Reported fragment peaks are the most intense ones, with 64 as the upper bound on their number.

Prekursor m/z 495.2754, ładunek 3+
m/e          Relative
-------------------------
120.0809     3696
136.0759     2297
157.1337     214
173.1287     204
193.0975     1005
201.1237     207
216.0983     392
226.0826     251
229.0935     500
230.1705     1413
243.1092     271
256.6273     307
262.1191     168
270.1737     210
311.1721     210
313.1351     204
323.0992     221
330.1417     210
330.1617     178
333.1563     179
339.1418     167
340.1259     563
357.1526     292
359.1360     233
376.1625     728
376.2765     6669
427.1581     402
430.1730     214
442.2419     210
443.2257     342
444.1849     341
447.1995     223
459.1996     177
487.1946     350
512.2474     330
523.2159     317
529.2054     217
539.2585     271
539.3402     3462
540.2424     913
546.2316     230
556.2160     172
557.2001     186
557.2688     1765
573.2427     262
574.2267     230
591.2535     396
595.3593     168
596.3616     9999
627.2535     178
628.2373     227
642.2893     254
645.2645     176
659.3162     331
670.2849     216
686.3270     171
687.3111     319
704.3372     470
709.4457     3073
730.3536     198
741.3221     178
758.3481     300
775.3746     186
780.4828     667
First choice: LSQNNFALGYK[+229.1629]
Match probability: 99%
Mods: a TMT 6/10/11-plex tag on K11
Elemental formula: C65[13C]4H107N16[15N]O19
Monoisotopic mass: 1482.8034 Da
Precursor error: +0.7 ppm
Explained intensity: 82%
Bond coverage: 8 of 10
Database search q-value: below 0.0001
Species: Mus musculus
Precursor neutral mass: 1482.804 Da
Interpreted peaks:
y1	376.2765
y2	539.3402
y2²⁺	270.1737
y3	596.3616
y4	709.4457
y5	780.4828
b2	201.1237
b4	443.2257
b5	557.2688
b6	704.3372
b7	775.3746
b3-H2O	311.1721
b5-H2O	539.2585
b5-NH3	540.2424
b6-H2O	686.3270
b6-NH3	687.3111
b7-NH3	758.3481
a2	173.1287
internal SQ	216.0983
internal NN	229.0935
internal QN	243.1092
internal NF	262.1191
internal SQN	330.1417
internal NFA	333.1563
internal QNN	357.1526
internal NNF	376.1625
internal SQNN	444.1849
internal NNFA	447.1995
imm F	120.0809
imm Y	136.0759
intact tag	230.1705

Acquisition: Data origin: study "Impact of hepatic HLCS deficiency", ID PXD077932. Species: Mus musculus. The peptides come from proteins digested with trypsin. Data were collected with HCD fragmentation on Orbitrap Fusion Lumos.